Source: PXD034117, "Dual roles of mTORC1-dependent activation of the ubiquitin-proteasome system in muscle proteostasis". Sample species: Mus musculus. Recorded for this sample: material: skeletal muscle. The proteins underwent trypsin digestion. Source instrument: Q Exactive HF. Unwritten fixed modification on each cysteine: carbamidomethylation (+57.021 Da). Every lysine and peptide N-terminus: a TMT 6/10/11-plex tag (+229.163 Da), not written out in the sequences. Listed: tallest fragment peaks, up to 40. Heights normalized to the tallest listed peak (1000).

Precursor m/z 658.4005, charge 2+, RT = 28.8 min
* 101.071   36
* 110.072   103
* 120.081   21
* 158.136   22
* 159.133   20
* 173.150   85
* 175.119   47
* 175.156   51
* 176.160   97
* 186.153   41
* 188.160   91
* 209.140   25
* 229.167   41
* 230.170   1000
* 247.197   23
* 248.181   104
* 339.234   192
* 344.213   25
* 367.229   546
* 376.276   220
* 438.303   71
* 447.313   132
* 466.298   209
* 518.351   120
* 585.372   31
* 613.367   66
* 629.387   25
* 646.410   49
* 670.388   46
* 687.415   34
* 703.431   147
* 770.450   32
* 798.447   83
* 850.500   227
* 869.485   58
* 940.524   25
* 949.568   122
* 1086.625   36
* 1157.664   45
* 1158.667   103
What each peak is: [(230.170, "tag ion"), (367.229, "b1"), (850.500, "y6"), (376.276, "y1"), (466.298, "b2"), (339.234, "a1"), (703.431, "y5"), (447.313, "y2"), (949.568, "y7"), (518.351, "y3"), (110.072, "imm. H"), (798.447, "b5"), (438.303, "a2"), (613.367, "b3"), (869.485, "b6"), (646.410, "y4"), (670.388, "b4"), (101.071, "imm. Q"), (770.450, "a5"), (585.372, "a3"), (629.387, "y4-NH3"), (940.524, "b7"), (120.081, "imm. F")]
Rank 1: HVFGQAAK
Estimated confidence: almost certain, 99%
Modified residues: only the fixed ones
Elemental formula: C55[13C]8H100N14[15N]2O14
Monoisotopic mass: 1314.7814 Da
Mass error: +3.8 ppm
Backbone bonds with an ion: 7 of 7
From protein: Coronin-6 (Coro6, Q920M5)
Location: 13-20
Species: Mus musculus
Order taken from the database: none